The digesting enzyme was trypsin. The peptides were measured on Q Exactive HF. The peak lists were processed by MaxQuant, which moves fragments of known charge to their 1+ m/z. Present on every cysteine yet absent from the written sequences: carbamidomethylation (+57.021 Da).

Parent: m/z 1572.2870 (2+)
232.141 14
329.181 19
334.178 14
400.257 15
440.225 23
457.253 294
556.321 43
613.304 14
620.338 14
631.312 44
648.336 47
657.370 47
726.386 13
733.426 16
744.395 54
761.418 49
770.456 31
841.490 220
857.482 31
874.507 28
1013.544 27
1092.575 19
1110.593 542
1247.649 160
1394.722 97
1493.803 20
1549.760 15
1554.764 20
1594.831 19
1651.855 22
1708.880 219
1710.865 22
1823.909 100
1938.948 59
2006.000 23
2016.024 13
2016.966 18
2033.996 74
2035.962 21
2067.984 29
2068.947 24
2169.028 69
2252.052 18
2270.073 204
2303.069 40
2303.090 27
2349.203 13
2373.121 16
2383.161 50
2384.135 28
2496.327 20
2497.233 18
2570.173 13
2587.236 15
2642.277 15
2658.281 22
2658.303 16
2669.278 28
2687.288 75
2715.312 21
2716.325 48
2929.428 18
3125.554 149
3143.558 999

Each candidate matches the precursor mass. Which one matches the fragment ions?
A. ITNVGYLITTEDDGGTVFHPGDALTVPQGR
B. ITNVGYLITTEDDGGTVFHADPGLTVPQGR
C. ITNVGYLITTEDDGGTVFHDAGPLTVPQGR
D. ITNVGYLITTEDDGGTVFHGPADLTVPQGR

A fits best. b and y ion matches: 29 for A, 27 for B, 27 for C and 27 for D.

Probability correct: 0.99
Assigned peaks:
| m/z | ion |
|---|---|
| 232.141 | y2 |
| 329.181 | b3 |
| 334.178 | int(GYL) |
| 440.225 | y4-17 |
| 457.253 | y4 |
| 556.321 | y5 |
| 620.338 | a6 |
| 631.312 | b6-17 |
| 648.336 | b6 |
| 657.370 | y6 |
| 733.426 | a7 |
| 744.395 | b7-17 |
| 761.418 | b7 |
| 770.456 | y7 |
| 841.490 | y8 |
| 857.482 | b8-17 |
| 874.507 | b8 |
| 1013.544 | y10 |
| 1092.575 | y11-18 |
| 1110.593 | y11 |
| 1247.649 | y12 |
| 1394.722 | y13 |
| 1493.803 | y14 |
| 1549.760 | b15 |
| 1594.831 | y15 |
| 1651.855 | y16 |
| 1708.880 | y17 |
| 1823.909 | y18 |
| 1938.948 | y19 |
| 2006.000 | a19 |
| 2016.966 | b19-17 |
| 2033.996 | b19 |
| 2067.984 | y20 |
| 2169.028 | y21 |
| 2252.052 | y22-18 |
| 2270.073 | y22 |
| 2303.090 | b22 |
| 2383.161 | y23 |
| 2642.277 | y25-17 |
| 2716.325 | y26 |
| 2929.428 | y28 |
| 3143.558 | precursor |